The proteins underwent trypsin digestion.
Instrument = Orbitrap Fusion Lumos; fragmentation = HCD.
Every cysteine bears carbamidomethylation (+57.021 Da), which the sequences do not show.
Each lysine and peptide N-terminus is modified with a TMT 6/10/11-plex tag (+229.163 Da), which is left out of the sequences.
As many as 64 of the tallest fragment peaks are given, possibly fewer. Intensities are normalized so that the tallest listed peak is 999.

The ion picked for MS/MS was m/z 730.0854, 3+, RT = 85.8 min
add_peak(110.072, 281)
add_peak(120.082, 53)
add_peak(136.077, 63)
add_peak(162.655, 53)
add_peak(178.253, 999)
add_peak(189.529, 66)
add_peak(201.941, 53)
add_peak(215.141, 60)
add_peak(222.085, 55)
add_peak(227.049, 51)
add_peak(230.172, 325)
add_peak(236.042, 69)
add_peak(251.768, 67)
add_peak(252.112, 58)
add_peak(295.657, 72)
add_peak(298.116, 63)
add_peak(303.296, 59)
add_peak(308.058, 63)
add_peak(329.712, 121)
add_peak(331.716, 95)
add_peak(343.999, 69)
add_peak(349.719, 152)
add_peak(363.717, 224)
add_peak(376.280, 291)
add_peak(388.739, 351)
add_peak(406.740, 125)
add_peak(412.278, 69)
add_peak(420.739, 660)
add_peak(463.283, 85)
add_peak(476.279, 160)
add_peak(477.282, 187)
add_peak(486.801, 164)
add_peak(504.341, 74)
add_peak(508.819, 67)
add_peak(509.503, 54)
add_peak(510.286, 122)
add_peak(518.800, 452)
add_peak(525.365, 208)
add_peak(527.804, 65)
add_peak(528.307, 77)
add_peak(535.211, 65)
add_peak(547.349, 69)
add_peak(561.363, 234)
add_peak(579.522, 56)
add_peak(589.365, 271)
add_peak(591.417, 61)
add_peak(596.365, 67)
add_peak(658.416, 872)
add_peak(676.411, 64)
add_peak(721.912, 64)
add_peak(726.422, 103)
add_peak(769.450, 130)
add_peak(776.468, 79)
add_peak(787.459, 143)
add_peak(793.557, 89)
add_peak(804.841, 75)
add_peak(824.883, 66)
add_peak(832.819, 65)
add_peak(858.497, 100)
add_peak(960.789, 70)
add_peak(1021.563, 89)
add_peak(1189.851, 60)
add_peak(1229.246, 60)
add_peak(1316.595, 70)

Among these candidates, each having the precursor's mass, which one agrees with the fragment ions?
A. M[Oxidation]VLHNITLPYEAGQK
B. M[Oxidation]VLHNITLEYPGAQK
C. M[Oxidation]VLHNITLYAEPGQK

C. How many b and y ions match? 11 for A, 10 for B and 15 for C.

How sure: very strong, 99%
Fragment annotation:
y1+ 376.280
y2+ 504.341
y3+ 561.363
y4+ 658.416
y4++ 329.712
y5+ 787.459
y6+ 858.497
y7+ 1021.563
b2+ 476.279
b3+ 589.365
b4+ 726.422
b4++ 363.717
b5++ 420.739
b6++ 477.282
b7++ 527.804
y5-H2O+ 769.450
b2-CH4SO+ 412.278
b3-CH4SO+ 525.365
b5-CH4SO+ 776.468
b7-H2O++ 518.800
int. IT 215.141
int. HN 252.112
Imm-H 110.072
Imm-Y 136.077
cleaved tag 230.172
b7++ M+1 528.307